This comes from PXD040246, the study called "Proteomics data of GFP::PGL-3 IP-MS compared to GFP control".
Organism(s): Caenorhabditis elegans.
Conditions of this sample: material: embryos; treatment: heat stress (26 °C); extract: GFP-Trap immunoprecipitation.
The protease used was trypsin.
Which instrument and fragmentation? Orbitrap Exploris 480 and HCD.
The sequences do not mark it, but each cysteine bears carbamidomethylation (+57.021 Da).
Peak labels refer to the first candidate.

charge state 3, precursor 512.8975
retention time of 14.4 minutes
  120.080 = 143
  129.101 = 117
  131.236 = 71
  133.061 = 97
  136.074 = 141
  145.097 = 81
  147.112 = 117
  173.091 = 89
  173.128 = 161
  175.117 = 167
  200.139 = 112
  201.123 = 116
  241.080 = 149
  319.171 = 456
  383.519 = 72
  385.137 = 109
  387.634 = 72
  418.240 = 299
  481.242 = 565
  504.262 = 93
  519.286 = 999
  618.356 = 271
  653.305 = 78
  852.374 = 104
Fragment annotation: 175.117 -> y1, 319.171 -> y3, 418.240 -> y4, 519.286 -> y5, 618.356 -> y6, 241.080 -> b2-18, 385.137 -> b4-18, 173.128 -> VT-28 internal, 201.123 -> VT internal
Proposed peptide: EEGSEGSDQVTVSGR (fairly confident, 90%)
Modifications: none
Formula: C59H97N19O29
Theoretical neutral mass: 1535.6700 Da
Explained intensity: 58%
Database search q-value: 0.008
Source protein: K Homology domain-containing protein (vgln-1, Q17832)
Position in protein: 897-911
Protein's organism: Caenorhabditis elegans
Neutral mass: 1535.671 Da